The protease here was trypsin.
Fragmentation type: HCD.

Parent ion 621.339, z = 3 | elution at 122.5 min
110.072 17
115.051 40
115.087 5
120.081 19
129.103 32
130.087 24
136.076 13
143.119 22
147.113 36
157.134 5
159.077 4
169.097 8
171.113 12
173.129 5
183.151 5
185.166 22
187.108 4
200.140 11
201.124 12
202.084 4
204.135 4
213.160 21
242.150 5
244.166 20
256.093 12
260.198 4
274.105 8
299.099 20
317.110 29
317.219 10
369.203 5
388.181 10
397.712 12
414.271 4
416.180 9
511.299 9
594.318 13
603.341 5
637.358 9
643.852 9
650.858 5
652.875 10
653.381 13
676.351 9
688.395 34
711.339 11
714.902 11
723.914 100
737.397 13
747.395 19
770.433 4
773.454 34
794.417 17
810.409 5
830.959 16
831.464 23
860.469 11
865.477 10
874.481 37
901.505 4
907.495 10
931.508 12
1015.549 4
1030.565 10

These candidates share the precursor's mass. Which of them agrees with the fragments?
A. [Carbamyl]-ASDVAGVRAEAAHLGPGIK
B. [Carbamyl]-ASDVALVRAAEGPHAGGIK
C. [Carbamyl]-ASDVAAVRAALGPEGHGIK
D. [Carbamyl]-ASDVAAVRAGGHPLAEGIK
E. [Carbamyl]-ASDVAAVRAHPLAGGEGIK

Best fit: C

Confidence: 99%
Annotation:
* 110.072 = immonium H
* 115.051 = b(1)
* 129.103 = y(1)-H2O
* 130.087 = y(1)-NH3
* 143.119 = internal VA-CO
* 147.113 = y(1)
* 171.113 = internal VA
* 202.084 = b(2)
* 242.150 = internal VAA
* 260.198 = y(2)
* 299.099 = b(3)-H2O
* 317.110 = b(3)
* 317.219 = y(3)
* 369.203 = y(7) 2+
* 388.181 = a(4)
* 397.712 = y(8) 2+
* 416.180 = b(4)
* 511.299 = y(5)
* 603.341 = y(12) 2+
* 652.875 = y(13) 2+
* 653.381 = y(13) 2+ 13C
* 676.351 = b(14) 2+
* 688.395 = y(14) 2+
* 714.902 = y(15)-H2O 2+
* 723.914 = y(15) 2+
* 737.397 = y(7)
* 773.454 = y(16) 2+
* 794.417 = y(8)
* 830.959 = y(17) 2+
* 831.464 = y(17) 2+ 13C
* 865.477 = y(18)-H2O 2+
* 874.481 = y(18) 2+
* 907.495 = y(9)